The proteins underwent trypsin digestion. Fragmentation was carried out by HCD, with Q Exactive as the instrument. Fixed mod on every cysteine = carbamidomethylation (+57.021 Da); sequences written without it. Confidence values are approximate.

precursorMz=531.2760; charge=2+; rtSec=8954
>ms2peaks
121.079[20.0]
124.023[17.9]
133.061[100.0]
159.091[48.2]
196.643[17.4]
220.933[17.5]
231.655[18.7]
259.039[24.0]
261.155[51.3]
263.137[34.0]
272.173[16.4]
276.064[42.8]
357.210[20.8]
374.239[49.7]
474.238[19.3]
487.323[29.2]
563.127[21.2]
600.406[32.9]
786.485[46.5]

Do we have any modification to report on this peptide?
The answer is no.

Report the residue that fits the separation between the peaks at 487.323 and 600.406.
The gap is 113.083, which matches leucine or isoleucine (L/I), residue mass 113.084.

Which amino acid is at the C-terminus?
Lysine, K.

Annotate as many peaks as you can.
Imm-W: 159.091
y3: 261.155
b2: 276.064
y4-NH3: 357.210
y4: 374.239
y5: 487.323
y6: 600.406
y7: 786.485

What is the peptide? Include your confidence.
DCWLIIGGK
Posterior probability: 99%

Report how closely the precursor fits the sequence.
The theoretical m/z is 531.2761, which gives an error of -0.1 ppm.